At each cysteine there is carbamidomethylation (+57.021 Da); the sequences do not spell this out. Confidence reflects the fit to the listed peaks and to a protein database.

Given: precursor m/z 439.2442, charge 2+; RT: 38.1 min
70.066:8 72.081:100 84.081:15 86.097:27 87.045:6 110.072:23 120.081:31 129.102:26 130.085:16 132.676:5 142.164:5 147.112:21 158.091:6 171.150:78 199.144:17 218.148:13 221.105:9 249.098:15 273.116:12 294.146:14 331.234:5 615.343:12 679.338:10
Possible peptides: {"VVGQSIM[Oxidation]K": "90%"}
Mods: oxidation on M7
Monoisotopic mass: 876.4739 Da
Matched intensity: 71%
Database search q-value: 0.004
Neutral mass: 876.474 Da
Annotation:
147.112 y1 +K
294.146 y2 +M[Oxidation]
679.338 y6
199.144 b2 +VV
129.102 y1-H2O
130.085 y1-NH3
615.343 y6-CH4SO
171.150 a2
72.081 imm V
84.081 imm K-NH3
86.097 imm L/I

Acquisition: Sample from Streptococcus pneumoniae TIGR4. The study checks for ribosomal protein bL27 and its N-terminal processing in purified 70S ribosomes of Streptococcus pneumoniae. Ribosomes from wild-type TIGR4 are compared with those from a TIGR4 mutant lacking the Prp protease, one run each. Sample conditions: strain: TIGR4; material: purified 70S ribosome; extract: in-gel trypsin digest, three gel slices. Protein cleavage by trypsin. Instrument of acquisition: Q Exactive HF.